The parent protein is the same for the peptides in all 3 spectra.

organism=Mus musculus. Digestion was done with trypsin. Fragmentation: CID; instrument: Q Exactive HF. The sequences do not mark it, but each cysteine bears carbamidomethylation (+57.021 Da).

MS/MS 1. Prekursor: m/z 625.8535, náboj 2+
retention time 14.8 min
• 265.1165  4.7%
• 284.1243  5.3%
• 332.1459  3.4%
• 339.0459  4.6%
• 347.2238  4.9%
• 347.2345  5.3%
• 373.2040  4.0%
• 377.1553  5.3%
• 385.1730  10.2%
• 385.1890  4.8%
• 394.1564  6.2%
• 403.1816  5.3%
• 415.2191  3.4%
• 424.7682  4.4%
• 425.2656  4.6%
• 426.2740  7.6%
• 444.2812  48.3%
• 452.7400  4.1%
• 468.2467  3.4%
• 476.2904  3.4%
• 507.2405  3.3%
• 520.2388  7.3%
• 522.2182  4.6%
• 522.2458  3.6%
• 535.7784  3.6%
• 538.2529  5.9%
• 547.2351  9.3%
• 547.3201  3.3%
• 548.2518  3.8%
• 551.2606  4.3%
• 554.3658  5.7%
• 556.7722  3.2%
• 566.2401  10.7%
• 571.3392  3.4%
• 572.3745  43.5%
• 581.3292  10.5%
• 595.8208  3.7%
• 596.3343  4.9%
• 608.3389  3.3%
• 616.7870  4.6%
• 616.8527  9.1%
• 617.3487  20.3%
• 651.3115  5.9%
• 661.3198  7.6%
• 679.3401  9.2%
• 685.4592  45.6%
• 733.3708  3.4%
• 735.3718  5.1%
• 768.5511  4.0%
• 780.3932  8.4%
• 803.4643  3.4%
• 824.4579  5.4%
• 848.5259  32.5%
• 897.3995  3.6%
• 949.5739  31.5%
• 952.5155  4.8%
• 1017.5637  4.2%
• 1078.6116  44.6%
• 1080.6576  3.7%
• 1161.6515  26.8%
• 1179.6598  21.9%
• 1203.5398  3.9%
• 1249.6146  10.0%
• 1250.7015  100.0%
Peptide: ATETYIKPISK
Reliability: confident
Peak assignments:
| m/z | ion |
|---|---|
| 1250.7015 | precursor |
| 444.2812 | y4 |
| 685.4592 | y6 |
| 1078.6116 | y9 |
| 572.3745 | y5 |
| 848.5259 | y7 |
| 949.5739 | y8 |
| 1161.6515 | y10-H2O |
| 1179.6598 | y10 |
| 617.3487 | precursor-NH3 2+ |
| 566.2401 | b5 |
| 581.3292 | y10-H2O 2+ |
| 385.1730 | b4-H2O |
| 679.3401 | b6 |
| 616.8527 | precursor-H2O 2+ |
| 426.2740 | y4-H2O |
| 661.3198 | b6-H2O |
| 538.2529 | a5 |
| 554.3658 | y5-H2O |
| 284.1243 | b3-H2O |
| 403.1816 | b4 |
| 347.2238 | y3 |
| 265.1165 | internal-TY |
| 425.2656 | y7 2+ 13C |
| 424.7682 | y7 2+ |
| 1017.5637 | b9 |
| 452.7400 | b8 2+ |
| 332.1459 | internal-TET |
| 507.2405 | internal-ETYI |

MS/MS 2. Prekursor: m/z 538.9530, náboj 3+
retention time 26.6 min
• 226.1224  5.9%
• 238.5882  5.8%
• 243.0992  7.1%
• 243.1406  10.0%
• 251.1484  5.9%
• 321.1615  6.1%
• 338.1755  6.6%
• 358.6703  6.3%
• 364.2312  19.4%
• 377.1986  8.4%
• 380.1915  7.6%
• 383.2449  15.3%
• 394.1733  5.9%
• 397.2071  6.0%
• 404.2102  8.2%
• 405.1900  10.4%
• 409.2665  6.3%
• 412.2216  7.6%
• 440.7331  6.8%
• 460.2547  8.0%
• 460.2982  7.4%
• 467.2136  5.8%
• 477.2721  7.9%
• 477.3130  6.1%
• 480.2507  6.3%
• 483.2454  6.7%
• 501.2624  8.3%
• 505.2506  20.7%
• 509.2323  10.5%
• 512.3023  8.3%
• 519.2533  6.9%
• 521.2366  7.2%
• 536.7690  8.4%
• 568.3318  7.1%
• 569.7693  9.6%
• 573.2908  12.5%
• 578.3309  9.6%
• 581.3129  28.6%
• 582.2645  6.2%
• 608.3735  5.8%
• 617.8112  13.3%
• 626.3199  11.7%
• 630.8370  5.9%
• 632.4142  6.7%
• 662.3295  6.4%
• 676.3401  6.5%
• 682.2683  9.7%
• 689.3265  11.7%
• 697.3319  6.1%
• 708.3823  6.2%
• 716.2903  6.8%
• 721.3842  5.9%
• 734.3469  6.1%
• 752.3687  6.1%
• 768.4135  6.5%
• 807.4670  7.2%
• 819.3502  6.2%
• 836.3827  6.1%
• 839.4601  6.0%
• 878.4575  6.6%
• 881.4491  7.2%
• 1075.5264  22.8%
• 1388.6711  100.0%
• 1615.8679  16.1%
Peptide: LLHLEEGKDLEYR
Reliability: confident
Peak assignments:
| m/z | ion |
|---|---|
| 1388.6711 | y11 |
| 505.2506 | y8 2+ |
| 364.2312 | b3 |
| 617.8112 | y10-NH3 2+ |
| 626.3199 | y10 2+ |
| 509.2323 | internal-HLEE |
| 569.7693 | y9 2+ |
| 412.2216 | y6 2+ |
| 380.1915 | internal-HLE |
| 440.7331 | y7 2+ |
| 477.3130 | b4 |
| 321.1615 | y2-NH3 |
| 630.8370 | b11-NH3 2+ |

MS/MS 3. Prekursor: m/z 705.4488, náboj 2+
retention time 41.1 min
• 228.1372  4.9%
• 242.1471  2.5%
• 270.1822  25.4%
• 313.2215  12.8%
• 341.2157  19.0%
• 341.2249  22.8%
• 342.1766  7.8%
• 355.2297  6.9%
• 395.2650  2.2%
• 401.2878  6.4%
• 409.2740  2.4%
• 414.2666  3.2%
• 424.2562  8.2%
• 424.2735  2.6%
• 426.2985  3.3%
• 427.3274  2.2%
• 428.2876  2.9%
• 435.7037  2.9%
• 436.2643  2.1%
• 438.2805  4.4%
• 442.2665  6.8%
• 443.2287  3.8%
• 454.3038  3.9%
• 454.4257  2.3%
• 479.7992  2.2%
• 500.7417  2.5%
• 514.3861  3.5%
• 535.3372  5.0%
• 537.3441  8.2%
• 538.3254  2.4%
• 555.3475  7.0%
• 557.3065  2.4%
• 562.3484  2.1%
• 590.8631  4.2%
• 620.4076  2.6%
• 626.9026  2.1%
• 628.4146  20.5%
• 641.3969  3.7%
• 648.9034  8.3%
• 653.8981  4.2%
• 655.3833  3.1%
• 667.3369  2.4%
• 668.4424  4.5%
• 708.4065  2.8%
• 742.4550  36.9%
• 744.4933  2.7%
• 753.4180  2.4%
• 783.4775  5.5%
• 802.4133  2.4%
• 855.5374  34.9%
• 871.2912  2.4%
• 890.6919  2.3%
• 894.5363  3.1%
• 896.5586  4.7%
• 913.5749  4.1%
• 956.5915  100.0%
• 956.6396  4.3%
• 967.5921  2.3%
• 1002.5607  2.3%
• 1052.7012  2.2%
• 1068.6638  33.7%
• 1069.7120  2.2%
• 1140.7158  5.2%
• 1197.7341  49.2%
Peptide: IVGAITLNNLLLR
Reliability: confident
Peak assignments:
| m/z | ion |
|---|---|
| 956.5915 | y8 |
| 1197.7341 | y11 |
| 742.4550 | y6 |
| 855.5374 | y7 |
| 270.1822 | b3 |
| 628.4146 | y5 |
| 341.2157 | b4 |
| 313.2215 | a4 |
| 648.9034 | y12 2+ |
| 537.3441 | b6-H2O |
| 342.1766 | internal-LNN |
| 555.3475 | b6 |
| 442.2665 | internal-ITLN |
| 401.2878 | y3 |
| 1140.7158 | y10 |
| 535.3372 | y9 2+ |
| 668.4424 | b7 |
| 590.8631 | y11-NH3 2+ |
| 454.3038 | b5 |
| 443.2287 | internal-TLNN |
| 562.3484 | y10-NH3 2+ |

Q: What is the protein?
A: Unconventional myosin-Va (Myo5a, Q99104).